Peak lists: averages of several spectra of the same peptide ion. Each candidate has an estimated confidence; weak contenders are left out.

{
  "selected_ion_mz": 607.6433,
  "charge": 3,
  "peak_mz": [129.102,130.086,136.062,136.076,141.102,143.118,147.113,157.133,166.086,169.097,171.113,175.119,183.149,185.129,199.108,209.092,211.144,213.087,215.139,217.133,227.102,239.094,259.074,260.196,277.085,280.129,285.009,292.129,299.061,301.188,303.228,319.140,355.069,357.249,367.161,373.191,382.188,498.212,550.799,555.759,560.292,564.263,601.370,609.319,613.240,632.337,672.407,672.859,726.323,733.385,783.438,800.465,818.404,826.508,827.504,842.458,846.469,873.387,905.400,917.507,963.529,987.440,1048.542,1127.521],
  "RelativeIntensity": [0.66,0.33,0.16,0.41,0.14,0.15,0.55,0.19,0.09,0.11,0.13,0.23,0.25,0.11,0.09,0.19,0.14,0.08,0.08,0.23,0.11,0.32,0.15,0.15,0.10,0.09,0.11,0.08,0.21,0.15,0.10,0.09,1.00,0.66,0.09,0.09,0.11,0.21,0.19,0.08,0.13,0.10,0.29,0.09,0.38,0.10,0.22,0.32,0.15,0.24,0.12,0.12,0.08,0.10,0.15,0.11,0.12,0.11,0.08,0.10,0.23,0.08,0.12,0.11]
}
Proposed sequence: M(+15.99)SNKPFHYQAPFPLK, probability 99%
Bond coverage: 9 of 14; Species: Escherichia coli
Identified fragments: 147.113 (y1), 260.196 (y2), 357.249 (y3), 601.370 (y5), 301.188 (y5^2), 672.407 (y6), 800.465 (y7), 963.529 (y8), 550.799 (y9^2), 672.859 (y11^2), 129.102 (y1-18), 130.086 (y1-17), 783.438 (y7-17), 382.188 (int(PFH)), 136.076 (imm Y)

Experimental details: Organism(s): Escherichia coli. The experiment used HCD for fragmentation.